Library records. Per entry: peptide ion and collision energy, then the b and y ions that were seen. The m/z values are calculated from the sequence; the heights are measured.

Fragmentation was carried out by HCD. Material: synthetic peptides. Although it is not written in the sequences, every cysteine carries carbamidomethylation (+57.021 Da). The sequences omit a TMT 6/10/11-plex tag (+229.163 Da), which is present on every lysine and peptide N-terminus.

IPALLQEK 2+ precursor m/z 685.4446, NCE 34
343.254 97 b1
376.276 12 y1
505.318 10 y2
511.344 5 b3
514.321 11 y7^2
624.428 7 b4
633.377 16 y3
737.512 4 b5
746.461 17 y4
859.545 5 y5
930.582 4 y6
994.613 3 b7
1027.635 100 y7

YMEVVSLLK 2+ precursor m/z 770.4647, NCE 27
376.276 100 y1
393.234 60 b1
489.360 66 y2
524.274 39 b2
602.444 24 y3
653.317 65 b3
689.476 86 y4
752.385 76 b4
788.544 76 y5
851.453 64 b5
887.613 46 y6
938.485 22 b6
1016.655 25 y7
1051.570 22 b7
1147.696 33 y8
1164.654 27 b8

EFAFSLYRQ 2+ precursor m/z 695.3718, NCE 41
147.076 13 y1
303.178 10 y2
359.213 46 b1
466.241 9 y3
506.281 36 b2
577.318 70 b3
622.337 11 b8^2
666.357 10 y5
724.387 67 b4
811.419 100 b5
813.425 11 y6
884.462 17 y7
924.503 31 b6
1031.531 42 y8
1087.566 13 b7